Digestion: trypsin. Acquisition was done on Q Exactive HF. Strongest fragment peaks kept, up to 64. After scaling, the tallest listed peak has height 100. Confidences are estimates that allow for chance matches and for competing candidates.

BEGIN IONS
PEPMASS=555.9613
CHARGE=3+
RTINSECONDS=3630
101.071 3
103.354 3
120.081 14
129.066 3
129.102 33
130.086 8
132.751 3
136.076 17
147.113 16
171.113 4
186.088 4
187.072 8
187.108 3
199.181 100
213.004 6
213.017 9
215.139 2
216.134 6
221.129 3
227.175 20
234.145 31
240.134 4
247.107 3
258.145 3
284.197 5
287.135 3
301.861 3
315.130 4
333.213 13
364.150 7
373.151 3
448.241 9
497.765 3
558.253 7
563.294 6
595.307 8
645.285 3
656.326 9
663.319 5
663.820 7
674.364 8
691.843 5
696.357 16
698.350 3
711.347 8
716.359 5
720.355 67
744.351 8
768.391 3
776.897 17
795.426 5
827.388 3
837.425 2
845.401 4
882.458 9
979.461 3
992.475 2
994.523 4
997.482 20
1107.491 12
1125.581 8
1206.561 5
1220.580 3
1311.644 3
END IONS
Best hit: IIGAGEKDSVTFDVSK, probability 0.99
Mods: none; Intensity explained: 77%; Cleavages seen: 14 of 15; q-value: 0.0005; Measured neutral mass: 1664.862 Da
Peaks accounted for:
mz,ion
147.113,y1
234.145,y2
333.213,y3
448.241,y4
595.307,y5
696.357,y6
795.426,y7
882.458,y8
997.482,y9
1125.581,y10
563.294,y10(2+)
1311.644,y12
656.326,y12(2+)
691.843,y13(2+)
720.355,y14(2+)
776.897,y15(2+)
227.175,b2
284.197,b3
129.102,y1-18
130.086,y1-17
216.134,y2-18
711.347,y14-18(2+)
768.391,y15-17(2+)
199.181,a2
101.071,internal GA-28
129.066,internal GA
171.113,internal IG
186.088,internal GAG
187.072,internal GE
187.108,internal SV
240.134,internal EK-18
258.145,internal EK
315.130,internal GAGE
364.150,internal TFD
120.081,imm(F)